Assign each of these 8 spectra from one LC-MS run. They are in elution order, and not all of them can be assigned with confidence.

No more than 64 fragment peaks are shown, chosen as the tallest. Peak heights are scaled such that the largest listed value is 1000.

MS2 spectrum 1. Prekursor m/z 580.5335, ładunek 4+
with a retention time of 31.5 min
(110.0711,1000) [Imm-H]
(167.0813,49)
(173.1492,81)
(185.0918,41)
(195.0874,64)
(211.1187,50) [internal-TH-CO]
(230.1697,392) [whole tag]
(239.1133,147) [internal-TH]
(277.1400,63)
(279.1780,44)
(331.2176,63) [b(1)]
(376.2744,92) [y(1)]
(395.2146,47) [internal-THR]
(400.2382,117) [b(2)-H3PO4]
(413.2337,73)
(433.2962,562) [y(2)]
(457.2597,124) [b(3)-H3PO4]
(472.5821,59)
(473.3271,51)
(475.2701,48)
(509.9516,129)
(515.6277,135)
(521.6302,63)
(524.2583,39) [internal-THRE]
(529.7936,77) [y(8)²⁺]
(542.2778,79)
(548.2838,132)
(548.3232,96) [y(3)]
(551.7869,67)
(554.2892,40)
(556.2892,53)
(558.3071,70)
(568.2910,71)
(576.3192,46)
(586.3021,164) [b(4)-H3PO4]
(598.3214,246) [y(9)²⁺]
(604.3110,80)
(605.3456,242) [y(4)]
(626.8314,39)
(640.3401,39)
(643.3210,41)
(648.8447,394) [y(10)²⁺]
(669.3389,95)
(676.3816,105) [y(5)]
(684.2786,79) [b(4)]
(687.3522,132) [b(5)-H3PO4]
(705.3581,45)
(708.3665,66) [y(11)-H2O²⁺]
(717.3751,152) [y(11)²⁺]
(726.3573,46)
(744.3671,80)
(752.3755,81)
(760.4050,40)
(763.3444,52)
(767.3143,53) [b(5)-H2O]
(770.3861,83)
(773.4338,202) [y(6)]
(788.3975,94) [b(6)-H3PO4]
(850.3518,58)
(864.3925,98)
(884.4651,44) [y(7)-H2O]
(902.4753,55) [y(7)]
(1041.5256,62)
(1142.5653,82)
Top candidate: (tmt)-TS(ph)GETTHTHREPAGDGK(tmt) (90%)
Modified residues: a TMT 6/10/11-plex tag on the N-terminus, phosphorylation on S2 and a TMT 6/10/11-plex tag on K17; Monoisotopic mass: 2318.1058 Da

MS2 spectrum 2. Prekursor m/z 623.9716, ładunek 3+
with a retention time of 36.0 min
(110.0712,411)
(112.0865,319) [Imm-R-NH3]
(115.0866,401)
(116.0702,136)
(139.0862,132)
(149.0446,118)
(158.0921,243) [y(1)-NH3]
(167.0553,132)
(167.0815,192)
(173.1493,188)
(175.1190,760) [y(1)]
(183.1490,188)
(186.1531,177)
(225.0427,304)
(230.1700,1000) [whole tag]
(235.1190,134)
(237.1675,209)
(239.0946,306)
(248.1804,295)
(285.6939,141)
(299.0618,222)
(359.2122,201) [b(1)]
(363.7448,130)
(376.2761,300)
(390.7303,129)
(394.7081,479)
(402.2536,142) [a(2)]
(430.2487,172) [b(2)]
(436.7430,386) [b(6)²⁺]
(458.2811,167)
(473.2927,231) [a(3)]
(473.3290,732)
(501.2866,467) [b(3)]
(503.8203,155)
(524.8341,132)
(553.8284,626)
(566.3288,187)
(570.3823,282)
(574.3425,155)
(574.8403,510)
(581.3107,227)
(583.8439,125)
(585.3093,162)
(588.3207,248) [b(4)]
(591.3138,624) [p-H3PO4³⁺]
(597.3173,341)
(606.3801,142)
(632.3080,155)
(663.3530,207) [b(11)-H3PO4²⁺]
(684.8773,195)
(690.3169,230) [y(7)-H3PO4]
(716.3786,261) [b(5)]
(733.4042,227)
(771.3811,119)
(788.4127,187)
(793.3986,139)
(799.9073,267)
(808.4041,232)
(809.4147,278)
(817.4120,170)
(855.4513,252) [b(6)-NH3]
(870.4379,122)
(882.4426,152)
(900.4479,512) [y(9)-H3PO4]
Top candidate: (tmt)-EAASQRPLSSS(ph)ASNR (55%); alternatively (tmt)-EAASQRPLSS(ph)SASNR (25%); alternatively (tmt)-EAASQRPLS(ph)SSASNR (15%)

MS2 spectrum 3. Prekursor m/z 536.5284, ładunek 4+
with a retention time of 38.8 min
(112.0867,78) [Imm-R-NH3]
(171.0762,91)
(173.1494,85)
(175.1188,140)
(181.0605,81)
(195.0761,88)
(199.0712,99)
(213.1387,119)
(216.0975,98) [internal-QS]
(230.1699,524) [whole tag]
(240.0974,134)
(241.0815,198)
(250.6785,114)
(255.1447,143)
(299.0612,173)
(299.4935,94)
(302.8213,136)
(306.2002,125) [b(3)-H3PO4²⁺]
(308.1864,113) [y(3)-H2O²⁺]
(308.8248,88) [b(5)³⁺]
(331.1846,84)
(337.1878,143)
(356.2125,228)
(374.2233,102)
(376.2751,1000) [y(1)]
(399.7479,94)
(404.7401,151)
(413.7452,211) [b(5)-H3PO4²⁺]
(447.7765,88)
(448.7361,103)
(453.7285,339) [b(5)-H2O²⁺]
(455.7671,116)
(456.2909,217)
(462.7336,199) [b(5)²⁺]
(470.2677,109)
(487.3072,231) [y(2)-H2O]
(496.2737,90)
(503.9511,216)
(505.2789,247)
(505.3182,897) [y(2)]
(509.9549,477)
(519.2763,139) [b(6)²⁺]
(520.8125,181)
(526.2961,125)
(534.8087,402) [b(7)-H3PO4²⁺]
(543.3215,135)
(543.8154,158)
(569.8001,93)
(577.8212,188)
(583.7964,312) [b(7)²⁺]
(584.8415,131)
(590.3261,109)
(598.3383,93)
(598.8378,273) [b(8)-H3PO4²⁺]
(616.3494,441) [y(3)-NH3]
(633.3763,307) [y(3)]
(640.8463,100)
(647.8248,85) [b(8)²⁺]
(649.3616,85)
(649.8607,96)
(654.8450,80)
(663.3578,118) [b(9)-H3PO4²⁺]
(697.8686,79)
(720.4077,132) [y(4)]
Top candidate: (tmt)-RRS(ph)QSIEQESQEK(tmt) (85%); alternatively (tmt)-RRSQS(ph)IEQESQEK(tmt) (15%)
Modified residues: a TMT 6/10/11-plex tag on the N-terminus, phosphorylation on S3 and a TMT 6/10/11-plex tag on K13; Monoisotopic mass: 2142.0836 Da

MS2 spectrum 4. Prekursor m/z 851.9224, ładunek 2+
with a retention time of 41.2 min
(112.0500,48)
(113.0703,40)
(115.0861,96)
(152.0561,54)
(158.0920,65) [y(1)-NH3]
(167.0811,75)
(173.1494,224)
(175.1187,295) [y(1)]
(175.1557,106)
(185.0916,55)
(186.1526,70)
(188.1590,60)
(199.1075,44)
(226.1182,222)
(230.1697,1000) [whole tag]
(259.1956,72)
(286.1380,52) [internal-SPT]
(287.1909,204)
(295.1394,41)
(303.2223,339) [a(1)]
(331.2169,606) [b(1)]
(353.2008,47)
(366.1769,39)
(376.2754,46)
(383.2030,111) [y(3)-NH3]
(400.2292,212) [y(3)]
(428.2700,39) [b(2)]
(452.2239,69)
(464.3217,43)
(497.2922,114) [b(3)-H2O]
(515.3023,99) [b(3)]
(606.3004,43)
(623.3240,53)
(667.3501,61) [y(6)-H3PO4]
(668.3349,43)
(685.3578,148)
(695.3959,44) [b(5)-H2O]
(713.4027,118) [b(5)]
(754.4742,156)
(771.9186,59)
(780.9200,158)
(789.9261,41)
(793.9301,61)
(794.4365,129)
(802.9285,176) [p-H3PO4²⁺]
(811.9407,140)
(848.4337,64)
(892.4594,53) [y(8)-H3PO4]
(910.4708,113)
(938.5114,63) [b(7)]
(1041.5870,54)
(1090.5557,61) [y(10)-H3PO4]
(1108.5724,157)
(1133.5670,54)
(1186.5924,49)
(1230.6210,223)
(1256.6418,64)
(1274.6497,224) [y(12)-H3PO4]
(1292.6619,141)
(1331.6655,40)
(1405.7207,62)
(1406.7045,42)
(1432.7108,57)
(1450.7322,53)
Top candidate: (tmt)-TPSPTPQPTS(ph)PQR (35%); alternatively (tmt)-TPS(ph)PTPQPTSPQR (30%); alternatively (tmt)-TPSPT(ph)PQPTSPQR (25%)

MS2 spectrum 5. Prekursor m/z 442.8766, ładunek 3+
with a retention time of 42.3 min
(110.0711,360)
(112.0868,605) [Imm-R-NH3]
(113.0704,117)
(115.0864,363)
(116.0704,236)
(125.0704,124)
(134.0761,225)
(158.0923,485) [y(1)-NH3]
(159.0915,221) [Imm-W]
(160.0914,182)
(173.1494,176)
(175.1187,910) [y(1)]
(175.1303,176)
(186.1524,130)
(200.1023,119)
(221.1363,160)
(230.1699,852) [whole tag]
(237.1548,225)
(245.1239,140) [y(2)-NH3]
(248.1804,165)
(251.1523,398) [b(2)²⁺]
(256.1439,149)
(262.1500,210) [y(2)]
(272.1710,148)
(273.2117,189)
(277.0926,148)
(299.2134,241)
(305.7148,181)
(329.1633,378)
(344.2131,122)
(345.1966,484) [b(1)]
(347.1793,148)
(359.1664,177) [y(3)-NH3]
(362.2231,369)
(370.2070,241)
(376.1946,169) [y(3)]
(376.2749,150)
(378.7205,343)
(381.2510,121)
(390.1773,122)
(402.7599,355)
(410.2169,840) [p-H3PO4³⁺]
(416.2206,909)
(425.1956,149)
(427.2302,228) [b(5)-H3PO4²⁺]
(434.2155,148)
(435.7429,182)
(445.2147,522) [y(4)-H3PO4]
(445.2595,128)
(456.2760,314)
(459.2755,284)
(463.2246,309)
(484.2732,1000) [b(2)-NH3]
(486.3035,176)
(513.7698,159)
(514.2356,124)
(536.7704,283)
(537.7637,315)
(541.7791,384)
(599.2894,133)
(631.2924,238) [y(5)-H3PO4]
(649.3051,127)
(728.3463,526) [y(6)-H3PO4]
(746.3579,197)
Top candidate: (tmt)-DRPWS(ph)NSR (99%)
Modified residues: a TMT 6/10/11-plex tag on the N-terminus and phosphorylation on S5; Monoisotopic mass: 1325.6081 Da

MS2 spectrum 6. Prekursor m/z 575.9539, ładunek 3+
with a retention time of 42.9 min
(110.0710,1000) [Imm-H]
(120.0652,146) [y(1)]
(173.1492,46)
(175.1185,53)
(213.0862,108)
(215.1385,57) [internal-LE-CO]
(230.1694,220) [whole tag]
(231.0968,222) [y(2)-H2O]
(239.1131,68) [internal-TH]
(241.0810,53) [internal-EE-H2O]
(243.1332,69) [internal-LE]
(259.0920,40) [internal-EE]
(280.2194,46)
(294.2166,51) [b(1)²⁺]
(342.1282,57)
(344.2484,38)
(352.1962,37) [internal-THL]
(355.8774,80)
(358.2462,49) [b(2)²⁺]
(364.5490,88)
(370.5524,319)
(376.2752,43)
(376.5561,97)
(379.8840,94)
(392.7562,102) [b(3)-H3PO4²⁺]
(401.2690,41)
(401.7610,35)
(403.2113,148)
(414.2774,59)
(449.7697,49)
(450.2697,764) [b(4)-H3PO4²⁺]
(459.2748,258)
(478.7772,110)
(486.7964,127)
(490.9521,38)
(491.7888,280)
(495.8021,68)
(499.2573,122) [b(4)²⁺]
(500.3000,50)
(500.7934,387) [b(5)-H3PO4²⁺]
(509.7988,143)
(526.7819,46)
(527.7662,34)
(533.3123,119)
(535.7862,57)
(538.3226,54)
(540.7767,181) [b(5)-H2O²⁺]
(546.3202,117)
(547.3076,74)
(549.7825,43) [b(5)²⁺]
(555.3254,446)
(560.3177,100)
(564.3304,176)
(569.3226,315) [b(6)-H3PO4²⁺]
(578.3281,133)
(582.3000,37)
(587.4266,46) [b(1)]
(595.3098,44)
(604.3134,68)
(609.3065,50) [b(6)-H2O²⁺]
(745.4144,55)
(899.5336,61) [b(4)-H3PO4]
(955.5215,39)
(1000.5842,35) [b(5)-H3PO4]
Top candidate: (tmt)-K(tmt)QS(ph)DTHLEET (95%)
Modified residues: a TMT 6/10/11-plex tag on the N-terminus, a TMT 6/10/11-plex tag on K1 and phosphorylation on S3; Monoisotopic mass: 1724.8388 Da

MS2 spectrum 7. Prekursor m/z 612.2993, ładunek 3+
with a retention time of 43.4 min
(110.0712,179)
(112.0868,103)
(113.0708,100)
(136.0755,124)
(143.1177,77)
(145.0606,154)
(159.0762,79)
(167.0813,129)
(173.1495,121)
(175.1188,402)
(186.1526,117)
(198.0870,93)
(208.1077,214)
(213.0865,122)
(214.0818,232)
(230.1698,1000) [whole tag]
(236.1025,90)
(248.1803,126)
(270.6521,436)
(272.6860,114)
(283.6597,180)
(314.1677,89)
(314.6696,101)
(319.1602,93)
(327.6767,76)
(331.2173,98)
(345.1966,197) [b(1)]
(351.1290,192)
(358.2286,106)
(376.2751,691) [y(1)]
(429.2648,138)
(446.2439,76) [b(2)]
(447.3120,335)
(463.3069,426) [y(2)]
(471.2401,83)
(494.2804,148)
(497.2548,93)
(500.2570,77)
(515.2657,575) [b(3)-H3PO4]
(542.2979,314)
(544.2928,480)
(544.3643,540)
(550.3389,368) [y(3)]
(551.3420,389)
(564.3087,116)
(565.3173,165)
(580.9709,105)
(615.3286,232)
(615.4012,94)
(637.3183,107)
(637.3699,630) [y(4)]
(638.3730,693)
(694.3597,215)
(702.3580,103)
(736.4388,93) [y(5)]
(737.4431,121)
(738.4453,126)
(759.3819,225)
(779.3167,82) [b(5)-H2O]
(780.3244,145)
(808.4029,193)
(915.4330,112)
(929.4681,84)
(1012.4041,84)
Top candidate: (tmt)-DTS(ph)PSSGSAVSSSK(tmt) (95%)
Modified residues: a TMT 6/10/11-plex tag on the N-terminus, phosphorylation on S3 and a TMT 6/10/11-plex tag on K14; Monoisotopic mass: 1833.8763 Da

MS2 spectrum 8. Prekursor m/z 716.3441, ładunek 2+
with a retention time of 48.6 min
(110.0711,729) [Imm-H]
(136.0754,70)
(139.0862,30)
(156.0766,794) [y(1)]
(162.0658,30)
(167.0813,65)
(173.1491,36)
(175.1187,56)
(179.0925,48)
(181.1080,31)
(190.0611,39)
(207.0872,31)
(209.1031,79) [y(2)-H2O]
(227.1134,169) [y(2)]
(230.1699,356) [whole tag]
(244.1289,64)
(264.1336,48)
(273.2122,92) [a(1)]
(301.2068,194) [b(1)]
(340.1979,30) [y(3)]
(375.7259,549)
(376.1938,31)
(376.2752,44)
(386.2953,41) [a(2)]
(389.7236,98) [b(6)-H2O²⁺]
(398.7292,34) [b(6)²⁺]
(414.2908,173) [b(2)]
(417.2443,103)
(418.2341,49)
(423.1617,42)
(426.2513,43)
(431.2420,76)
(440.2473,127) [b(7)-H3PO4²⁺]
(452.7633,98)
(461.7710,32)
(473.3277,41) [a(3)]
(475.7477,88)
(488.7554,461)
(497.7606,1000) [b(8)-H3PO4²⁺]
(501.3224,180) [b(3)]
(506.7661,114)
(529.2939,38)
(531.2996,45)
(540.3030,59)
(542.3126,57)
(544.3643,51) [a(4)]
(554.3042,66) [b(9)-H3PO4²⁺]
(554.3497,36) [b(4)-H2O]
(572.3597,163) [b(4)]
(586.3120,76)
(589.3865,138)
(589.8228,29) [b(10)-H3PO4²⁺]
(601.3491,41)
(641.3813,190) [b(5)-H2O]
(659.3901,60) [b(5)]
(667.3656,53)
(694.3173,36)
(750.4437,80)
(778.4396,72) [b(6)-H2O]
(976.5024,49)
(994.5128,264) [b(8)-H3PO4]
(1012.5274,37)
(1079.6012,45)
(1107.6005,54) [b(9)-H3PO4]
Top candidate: (tmt)-ALSASHT(ph)DLAH (95%)
Modified residues: a TMT 6/10/11-plex tag on the N-terminus and phosphorylation on T7; Monoisotopic mass: 1430.6758 Da

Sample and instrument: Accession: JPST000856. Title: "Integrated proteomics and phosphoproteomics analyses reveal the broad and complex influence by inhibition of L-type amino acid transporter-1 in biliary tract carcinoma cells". Sampled organism(s): Homo sapiens. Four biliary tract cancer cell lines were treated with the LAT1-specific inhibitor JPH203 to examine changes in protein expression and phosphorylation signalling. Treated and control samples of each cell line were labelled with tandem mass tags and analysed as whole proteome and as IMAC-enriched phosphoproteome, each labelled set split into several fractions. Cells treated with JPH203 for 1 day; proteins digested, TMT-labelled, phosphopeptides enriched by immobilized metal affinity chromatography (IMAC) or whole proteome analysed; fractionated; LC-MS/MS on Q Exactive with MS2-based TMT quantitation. Recorded for this sample: strain: HuCCT1; material: biliary tract cancer cells; extract: IMAC phosphopeptide enrichment. For digestion, trypsin was used. MS/MS acquired on Q Exactive.